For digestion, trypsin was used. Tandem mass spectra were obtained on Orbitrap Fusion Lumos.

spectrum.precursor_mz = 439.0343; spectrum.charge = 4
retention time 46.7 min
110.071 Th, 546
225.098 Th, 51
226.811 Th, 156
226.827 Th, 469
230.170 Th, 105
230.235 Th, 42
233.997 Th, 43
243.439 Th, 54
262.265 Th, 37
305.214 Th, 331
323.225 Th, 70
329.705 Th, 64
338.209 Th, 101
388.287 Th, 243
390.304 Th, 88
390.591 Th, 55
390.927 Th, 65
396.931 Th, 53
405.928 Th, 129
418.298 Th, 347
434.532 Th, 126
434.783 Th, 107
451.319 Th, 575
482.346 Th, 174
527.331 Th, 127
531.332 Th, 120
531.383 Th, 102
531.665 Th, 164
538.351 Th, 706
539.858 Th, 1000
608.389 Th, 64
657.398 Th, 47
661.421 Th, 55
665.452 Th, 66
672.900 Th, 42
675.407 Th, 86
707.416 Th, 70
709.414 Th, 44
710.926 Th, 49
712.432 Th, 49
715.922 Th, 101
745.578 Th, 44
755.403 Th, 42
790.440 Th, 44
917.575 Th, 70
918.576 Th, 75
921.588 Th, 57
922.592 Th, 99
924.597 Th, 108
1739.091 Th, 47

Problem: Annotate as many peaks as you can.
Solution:
110.071: H immonium
225.098: int HS
305.214: cleaved tag
338.209: y3 2+
390.304: a1
405.928: b5 3+
418.298: b1
434.532: precursor-H2O 4+
434.783: precursor-H2O 4+ iso1
451.319: y1
482.346: b3 2+
531.383: b2
538.351: y2
539.858: b4 2+
608.389: b5 2+
657.398: y3-H2O
661.421: int LK[TMTpro]D
675.407: y3
790.440: y4

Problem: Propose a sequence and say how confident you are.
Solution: [TMTpro]-ILK[TMTpro]DHSK[TMTpro]
Match confidence: near certain, 99%

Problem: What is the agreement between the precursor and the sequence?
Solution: The m/z calculates to 439.0343, so the error is +0.1 ppm.